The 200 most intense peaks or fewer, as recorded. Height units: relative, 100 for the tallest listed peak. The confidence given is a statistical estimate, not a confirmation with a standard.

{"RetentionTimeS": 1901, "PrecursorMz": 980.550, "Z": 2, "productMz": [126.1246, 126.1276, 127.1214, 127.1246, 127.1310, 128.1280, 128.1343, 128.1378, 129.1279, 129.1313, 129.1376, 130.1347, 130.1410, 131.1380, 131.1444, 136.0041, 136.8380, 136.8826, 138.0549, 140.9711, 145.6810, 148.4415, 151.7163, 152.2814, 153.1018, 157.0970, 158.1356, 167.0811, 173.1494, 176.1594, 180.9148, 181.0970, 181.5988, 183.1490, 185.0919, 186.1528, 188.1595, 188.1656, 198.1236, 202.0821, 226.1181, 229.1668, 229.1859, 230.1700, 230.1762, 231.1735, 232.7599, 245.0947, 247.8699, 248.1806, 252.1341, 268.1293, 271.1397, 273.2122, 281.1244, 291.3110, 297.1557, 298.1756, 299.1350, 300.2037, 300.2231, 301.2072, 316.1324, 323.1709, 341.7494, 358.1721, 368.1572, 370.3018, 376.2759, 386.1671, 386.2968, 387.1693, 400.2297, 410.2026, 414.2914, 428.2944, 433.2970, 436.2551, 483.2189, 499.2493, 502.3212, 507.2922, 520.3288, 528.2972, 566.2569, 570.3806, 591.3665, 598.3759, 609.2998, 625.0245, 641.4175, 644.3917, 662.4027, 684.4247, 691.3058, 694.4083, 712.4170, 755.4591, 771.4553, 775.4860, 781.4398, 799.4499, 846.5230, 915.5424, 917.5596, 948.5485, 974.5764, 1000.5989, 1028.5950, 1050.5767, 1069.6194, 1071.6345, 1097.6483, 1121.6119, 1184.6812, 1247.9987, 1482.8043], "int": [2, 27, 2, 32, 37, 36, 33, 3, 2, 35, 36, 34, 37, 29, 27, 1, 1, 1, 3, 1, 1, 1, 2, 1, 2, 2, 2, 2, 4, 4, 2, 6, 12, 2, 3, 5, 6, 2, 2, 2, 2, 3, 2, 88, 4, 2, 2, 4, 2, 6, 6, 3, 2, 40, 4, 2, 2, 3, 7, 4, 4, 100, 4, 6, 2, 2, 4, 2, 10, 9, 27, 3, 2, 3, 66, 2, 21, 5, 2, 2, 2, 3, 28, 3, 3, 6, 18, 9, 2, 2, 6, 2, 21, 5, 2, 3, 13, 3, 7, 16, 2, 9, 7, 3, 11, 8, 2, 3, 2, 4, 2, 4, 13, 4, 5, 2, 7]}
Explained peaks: [(301.2072, "b1"), (230.1700, "cleaved tag"), (414.2914, "b2"), (273.2122, "a1"), (127.1310, "reporter ion"), (130.1410, "reporter ion"), (128.1280, "reporter ion"), (129.1376, "reporter ion"), (129.1313, "reporter ion"), (130.1347, "reporter ion"), (128.1343, "reporter ion"), (127.1246, "reporter ion"), (131.1380, "reporter ion"), (520.3288, "y3"), (131.1444, "reporter ion"), (126.1276, "reporter ion"), (386.2968, "a2"), (662.4027, "y5"), (433.2970, "y2"), (591.3665, "y4"), (775.4860, "y6"), (1097.6483, "y10-CH4SO"), (712.4170, "b5"), (917.5596, "y8"), (376.2759, "y1"), (386.1671, "PSNS internal"), (598.3759, "b4"), (799.4499, "b6"), (948.5485, "p-CH4SO²⁺"), (846.5230, "y7"), (299.1350, "PSN internal"), (1482.8043, "y14-CH4SO"), (771.4553, "a6"), (570.3806, "a4"), (684.4247, "a5"), (1184.6812, "y11-CH4SO"), (1050.5767, "b9-CH4SO"), (316.1324, "PM[+15.9949]A internal"), (1121.6119, "b10-CH4SO"), (245.0947, "PM[+15.9949] internal"), (281.1244, "PSN-H2O internal"), (128.1378, "reporter ion"), (387.1693, "PM[+15.9949]AA internal"), (1000.5989, "y9-CH4SO"), (694.4083, "b5-H2O"), (185.0919, "PS internal"), (298.1756, "LPS internal"), (483.2189, "PSNSP internal"), (202.0821, "SN internal"), (127.1214, "reporter ion"), (644.3917, "y5-H2O"), (167.0811, "PS-H2O internal"), (129.1279, "reporter ion"), (502.3212, "y3-H2O"), (126.1246, "reporter ion"), (157.0970, "PS-CO internal"), (781.4398, "b6-H2O"), (231.1735, "cleaved tag M+1")]
Match: [+229.1629]-ALPSNSPM[+15.9949]AALAASGK[+229.1629] (99%)
Modified residues: a TMT 6/10/11-plex tag on the N-terminus, oxidation on M8 and a TMT 6/10/11-plex tag on K16
Elemental formula: C79[13C]8H148N20[15N]2O26S
Cleavages seen: 13 of 15
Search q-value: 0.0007
Protein: Vesicle-associated membrane protein-associated protein B (Vapb, Q9Z269)
Residues: 201-216
Protein's organism: Rattus norvegicus
Neutral mass: 1959.085 Da

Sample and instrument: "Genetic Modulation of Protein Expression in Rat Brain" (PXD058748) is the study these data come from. Sample species: Rattus norvegicus. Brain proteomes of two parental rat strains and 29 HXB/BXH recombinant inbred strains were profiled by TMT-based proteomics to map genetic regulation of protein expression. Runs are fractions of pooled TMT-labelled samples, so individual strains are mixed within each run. Conditions of this sample: material: whole brain. Digestion of the proteins employed trypsin. Acquired on Orbitrap Fusion with HCD.